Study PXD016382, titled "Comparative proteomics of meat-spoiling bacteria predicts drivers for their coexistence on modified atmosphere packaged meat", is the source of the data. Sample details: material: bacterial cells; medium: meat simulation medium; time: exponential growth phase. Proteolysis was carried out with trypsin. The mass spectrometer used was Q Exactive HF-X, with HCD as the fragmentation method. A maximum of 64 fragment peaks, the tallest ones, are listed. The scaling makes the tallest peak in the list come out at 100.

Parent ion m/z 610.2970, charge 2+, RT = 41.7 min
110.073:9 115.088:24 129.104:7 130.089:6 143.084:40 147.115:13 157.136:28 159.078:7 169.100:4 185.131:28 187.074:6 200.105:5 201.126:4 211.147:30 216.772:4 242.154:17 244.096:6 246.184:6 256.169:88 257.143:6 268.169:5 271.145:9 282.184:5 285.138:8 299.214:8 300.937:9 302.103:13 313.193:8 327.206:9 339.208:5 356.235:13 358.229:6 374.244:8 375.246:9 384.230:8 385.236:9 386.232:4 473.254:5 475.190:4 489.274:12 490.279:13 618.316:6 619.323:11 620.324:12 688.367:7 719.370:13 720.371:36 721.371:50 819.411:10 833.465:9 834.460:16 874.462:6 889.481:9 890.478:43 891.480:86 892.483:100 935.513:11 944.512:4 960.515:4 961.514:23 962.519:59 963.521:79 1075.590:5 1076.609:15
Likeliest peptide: DADVMAQLNDK
Posterior probability: 90%
Mods: none | Molecular formula: C49H82N14O20S | Mass error: +20.0 ppm | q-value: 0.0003
Ions assigned:
- y1, 147.115
- y4, 489.274
- y6, 688.367
- y7, 819.411
- b2, 187.074
- b3, 302.103
- y1-H2O, 129.104
- y1-NH3, 130.089
- a2, 159.078